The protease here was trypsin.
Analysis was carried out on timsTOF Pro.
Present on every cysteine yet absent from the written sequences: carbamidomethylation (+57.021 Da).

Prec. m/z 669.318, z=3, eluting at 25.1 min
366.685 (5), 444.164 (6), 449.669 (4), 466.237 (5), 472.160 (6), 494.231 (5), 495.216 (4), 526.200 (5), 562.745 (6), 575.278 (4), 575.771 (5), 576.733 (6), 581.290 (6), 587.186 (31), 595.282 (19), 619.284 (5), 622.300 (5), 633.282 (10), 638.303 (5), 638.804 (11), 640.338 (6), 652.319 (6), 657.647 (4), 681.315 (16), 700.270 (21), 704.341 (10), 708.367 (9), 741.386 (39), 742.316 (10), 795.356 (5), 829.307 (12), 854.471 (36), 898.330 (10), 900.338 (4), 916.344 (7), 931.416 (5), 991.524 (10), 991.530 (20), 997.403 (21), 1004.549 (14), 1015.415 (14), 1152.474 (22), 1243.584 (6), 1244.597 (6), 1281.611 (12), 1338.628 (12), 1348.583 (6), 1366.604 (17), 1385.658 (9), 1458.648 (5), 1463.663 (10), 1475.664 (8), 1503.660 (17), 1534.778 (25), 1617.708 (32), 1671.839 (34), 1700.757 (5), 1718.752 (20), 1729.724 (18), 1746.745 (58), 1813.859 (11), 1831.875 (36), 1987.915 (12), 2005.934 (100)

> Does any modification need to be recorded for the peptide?
None to report.

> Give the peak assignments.
640.34 = y5; 741.39 = y6; 854.47 = y7; 991.53 = y8; 1534.78 = y13; 1671.84 = y14; 1831.88 = y15; 472.16 = b4; 587.19 = b5; 700.27 = b6; 829.31 = b7; 916.34 = b8; 1015.42 = b9; 1152.47 = b10; 576.73 = b10^2; 633.28 = b11^2; 1366.60 = b12; 1503.66 = b13; 1617.71 = b14; 1746.75 = b15; 1813.86 = y15-H2O; 898.33 = b8-H2O; 449.67 = b8-H2O^2; 997.40 = b9-H2O; 1348.58 = b12-H2O; 1729.72 = b15-NH3; 444.16 = a4; 1475.66 = a13; 1718.75 = a15; 2005.93 = parent; 466.24 = internal LTHN; 494.23 = internal HNEI; 495.22 = internal HDLE

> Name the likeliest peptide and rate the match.
#1 SSCHDLESVHLTHNEIK (99%)